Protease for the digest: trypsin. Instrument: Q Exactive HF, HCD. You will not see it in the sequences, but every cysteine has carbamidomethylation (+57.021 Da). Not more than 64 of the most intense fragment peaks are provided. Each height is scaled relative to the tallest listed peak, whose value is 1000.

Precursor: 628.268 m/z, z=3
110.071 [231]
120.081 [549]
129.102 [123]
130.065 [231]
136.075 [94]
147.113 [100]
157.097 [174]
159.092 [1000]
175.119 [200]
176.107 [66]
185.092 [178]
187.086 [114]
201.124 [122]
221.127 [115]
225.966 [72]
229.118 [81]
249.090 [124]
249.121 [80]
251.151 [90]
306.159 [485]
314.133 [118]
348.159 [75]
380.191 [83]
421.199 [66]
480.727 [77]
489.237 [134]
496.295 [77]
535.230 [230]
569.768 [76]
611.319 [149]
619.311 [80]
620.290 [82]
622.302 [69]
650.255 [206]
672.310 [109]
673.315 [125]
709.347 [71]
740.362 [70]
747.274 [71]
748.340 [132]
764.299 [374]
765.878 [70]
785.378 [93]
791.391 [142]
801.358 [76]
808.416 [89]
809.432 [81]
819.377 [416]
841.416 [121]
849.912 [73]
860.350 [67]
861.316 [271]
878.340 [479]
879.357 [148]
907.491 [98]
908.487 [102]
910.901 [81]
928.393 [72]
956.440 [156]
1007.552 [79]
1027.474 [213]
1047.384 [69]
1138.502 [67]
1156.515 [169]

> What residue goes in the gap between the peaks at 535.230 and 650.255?
Gap: 115.025 | Match: aspartate (D) | Residue mass: 115.027

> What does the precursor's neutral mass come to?
It comes to 1881.782 Da, via (m/z − 1.00728) × 3.

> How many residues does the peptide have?
The peptide has 15 residues.

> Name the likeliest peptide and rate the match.
FTFHSQAWNNDNDMR
Certainty: 0.99

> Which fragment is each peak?
y1 = 175.12, y2 = 306.16, y4 = 535.23, y5 = 650.26, y6 = 764.30, y7 = 878.34, b2 = 249.12, b6 = 748.34, b7 = 819.38, y6-NH3 = 747.27, y7-NH3 = 861.32, y8-NH3 = 1047.38, a2 = 221.13, imm(H) = 110.07, imm(F) = 120.08, imm(W) = 159.09
Likely co-fragmented peptide: SPEAGATIEADTEDLAHR, 3+, precursor 628.30. Ions: b2 = 185.09, b3 = 314.13, y4 = 496.30, y7 = 841.42, y8 = 956.44, y9 = 1027.47, y10 = 1156.52